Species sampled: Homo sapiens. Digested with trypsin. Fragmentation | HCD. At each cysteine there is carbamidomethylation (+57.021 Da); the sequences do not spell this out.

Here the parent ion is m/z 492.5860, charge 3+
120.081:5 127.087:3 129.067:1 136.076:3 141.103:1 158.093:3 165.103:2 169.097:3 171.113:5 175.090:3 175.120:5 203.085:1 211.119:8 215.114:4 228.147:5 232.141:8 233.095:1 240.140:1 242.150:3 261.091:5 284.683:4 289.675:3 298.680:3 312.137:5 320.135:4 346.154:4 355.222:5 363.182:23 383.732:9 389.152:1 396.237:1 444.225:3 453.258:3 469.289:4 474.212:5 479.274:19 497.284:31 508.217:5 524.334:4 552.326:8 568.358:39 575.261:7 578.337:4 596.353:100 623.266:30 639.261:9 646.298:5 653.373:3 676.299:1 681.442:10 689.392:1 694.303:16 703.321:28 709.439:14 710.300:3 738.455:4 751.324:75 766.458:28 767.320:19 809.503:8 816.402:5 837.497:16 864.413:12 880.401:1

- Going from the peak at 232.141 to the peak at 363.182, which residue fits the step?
  The peaks are 131.041 apart, matching methionine (M) with residue mass 131.040.

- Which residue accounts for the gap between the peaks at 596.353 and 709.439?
  The separation is 113.086, consistent with leucine or isoleucine (L/I) at residue mass 113.084.

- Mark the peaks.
  129.067 -> internal GA, 141.103 -> internal PA-CO, 158.093 -> y1-NH3, 169.097 -> internal PA, 171.113 -> internal LG, 175.120 -> y1, 211.119 -> b2-NH3, 215.114 -> y2-NH3, 228.147 -> b2, 232.141 -> y2, 233.095 -> internal EM-CO, 240.140 -> b5-H2O²⁺, 242.150 -> internal LGA, 261.091 -> internal EM, 289.675 -> b6-H2O²⁺, 298.680 -> b6²⁺, 320.135 -> y5²⁺, 346.154 -> y3-NH3, 355.222 -> b7²⁺, 363.182 -> y3, 383.732 -> b8²⁺, 396.237 -> b4, 469.289 -> a5, 474.212 -> y4-H2O, 479.274 -> b5-H2O, 497.284 -> b5, 568.358 -> a6, 575.261 -> y5-CH4SO, 578.337 -> b6-H2O, 596.353 -> b6, 639.261 -> y5, 646.298 -> y6-CH4SO, 681.442 -> a7, 703.321 -> y7-CH4SO, 709.439 -> b7, 710.300 -> y6, 766.458 -> b8, 767.320 -> y7, 809.503 -> a9, 816.402 -> y8-CH4SO, 837.497 -> b9, 880.401 -> y8

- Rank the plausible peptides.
  ARPATVLGAM[Oxidation]EMGR (prob. 98%)

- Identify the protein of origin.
  Aldo-keto reductase family 7 member A3 (AKR7A3, O95154), residues 8 to 21 (shared; other genes: 1).

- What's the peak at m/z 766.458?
  m/z 766.458 is assigned as b8, that is, the first 8 residues (ARPATVLG), charge 1+.

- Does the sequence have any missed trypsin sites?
  No, none.